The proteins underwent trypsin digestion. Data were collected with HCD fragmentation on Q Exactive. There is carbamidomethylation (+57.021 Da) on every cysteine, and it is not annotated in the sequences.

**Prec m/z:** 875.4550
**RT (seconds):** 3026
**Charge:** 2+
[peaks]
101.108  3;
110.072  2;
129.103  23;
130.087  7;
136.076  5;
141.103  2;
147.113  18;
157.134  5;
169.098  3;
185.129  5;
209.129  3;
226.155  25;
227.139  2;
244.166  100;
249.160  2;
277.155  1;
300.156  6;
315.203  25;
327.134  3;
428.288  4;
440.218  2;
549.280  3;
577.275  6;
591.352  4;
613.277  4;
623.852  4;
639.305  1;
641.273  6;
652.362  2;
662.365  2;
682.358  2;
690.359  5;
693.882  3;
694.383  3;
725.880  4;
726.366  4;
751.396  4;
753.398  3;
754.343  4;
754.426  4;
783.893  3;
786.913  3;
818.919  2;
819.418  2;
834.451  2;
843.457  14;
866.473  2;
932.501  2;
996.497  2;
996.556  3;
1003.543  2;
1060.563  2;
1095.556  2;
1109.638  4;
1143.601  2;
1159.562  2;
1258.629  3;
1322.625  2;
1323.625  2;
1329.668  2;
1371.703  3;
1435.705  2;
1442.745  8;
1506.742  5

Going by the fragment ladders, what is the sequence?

Precursor: m/z 875.4550; charge: 2+; neutral mass: 1748.895 Da.

For the y series, read from the C-terminus and start from water plus a proton (19.018):
y1 147.113: +128.095 = K
y2 244.166: +97.053 = P
y3 315.203: +71.037 = A
y4 428.288: +113.085 = L/I
y5 591.352: +163.064 = Y
y(n) 996.556: +405.204 = an unassigned stretch
y(n) 1109.638: +113.082 = L/I
From the final y ion to the full peptide (MH+): 640.26 = an unassigned stretch

b ions: N-terminus first, starting mass one proton (1.007):
b2 185.129: +184.122 = a gap (could be A + L/I, in either order)
b3 300.156: +115.027 = D
b(n) 641.273: +341.117 = an unassigned stretch
b(n) 996.497: +355.224 = an unassigned stretch
b(n) 1159.562: +163.065 = Y
b(n) 1322.625: +163.063 = Y
b(n) 1435.705: +113.080 = L/I
b(n) 1506.742: +71.037 = A
Going from the last b ion to the whole peptide (MH+ minus water): 225.15 = a gap (could be K + P, in either order)

From b 996.497, y 996.556 and the neutral mass: 242.14 = a gap (could be E + L/I, or K + N, in either order)

Reading, N- to C-terminus: (184.122 Da)D(341.117 Da)L(242.14 Da)YYLAPK (unresolved stretches are given as masses). L = Leu or Ile.

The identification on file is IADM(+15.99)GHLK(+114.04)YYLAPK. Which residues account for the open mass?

- IA: calculated 184.121, observed 184.122
- M(+15.99)GH: calculated 341.116, observed 341.117
- K(+114.04): calculated 242.138, observed 242.14
Total: 1748.892 Da calculated, 1748.895 Da from the precursor.

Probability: 99%
Fragment matches: 147.113 y1, 244.166 y2, 315.203 y3, 428.288 y4, 591.352 y5, 996.556 y7, 1109.638 y8, 623.852 y9^2, 652.362 y10^2, 725.880 y11^2, 818.919 y13^2, 185.129 b2, 300.156 b3, 641.273 b6, 996.497 b8, 1159.562 b9, 1322.625 b10, 1435.705 b11, 1506.742 b12, 129.103 y1-18, 130.087 y1-17, 226.155 y2-18, 227.139 y2-17, 693.882 y11-64^2, 786.913 y13-64^2, 440.218 b5-64, 577.275 b6-64, 690.359 b7-64, 932.501 b8-64, 1095.556 b9-64, 1258.629 b10-64, 1371.703 b11-64, 1442.745 b12-64, 157.134 a2, 613.277 a6, 843.457 p-64^2, 141.103 int AP-28, 169.098 int AP, 249.160 int YL-28, 277.155 int YL, 327.134 int YY, 682.358 int LK(+114.04)YY, 101.108 immonium K, 110.072 immonium H, 136.076 immonium Y, 694.383 y11-64^2 13C, 819.418 y13^2 13C, 1323.625 b10 13C